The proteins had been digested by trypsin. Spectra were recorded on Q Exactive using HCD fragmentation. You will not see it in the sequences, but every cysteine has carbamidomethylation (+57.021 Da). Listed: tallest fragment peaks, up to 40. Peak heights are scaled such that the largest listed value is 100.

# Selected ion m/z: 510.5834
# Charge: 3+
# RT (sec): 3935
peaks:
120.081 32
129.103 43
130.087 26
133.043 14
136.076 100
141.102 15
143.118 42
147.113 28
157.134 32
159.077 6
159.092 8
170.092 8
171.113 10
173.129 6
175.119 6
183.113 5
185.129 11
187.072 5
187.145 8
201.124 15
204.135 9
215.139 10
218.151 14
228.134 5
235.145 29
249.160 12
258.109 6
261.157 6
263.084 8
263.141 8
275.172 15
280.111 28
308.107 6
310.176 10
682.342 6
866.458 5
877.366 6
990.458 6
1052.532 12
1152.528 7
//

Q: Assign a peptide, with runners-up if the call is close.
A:
1. AVCFGEALKDEYK | very strong

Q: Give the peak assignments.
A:
imm(F) 120.08
y1-H2O+ 129.10
y1-NH3+ 130.09
imm(C(cam)) 133.04
imm(Y) 136.08
a2+ 143.12
y1+ 147.11
internal-AL-CO 157.13
internal-GE-CO 159.08
b2+ 171.11
internal-AL 185.13
internal-GE 187.07
internal-GEA 258.11
internal-CF-CO 280.11
internal-CF 308.11
y2+ 310.18
y5+ 682.34
y7+ 866.46
y9+ 1052.53

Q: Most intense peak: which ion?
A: m/z 136.076 corresponds to imm(Y), i.e. the immonium ion of tyrosine.

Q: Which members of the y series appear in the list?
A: y1, y2, y5, y7 and y9.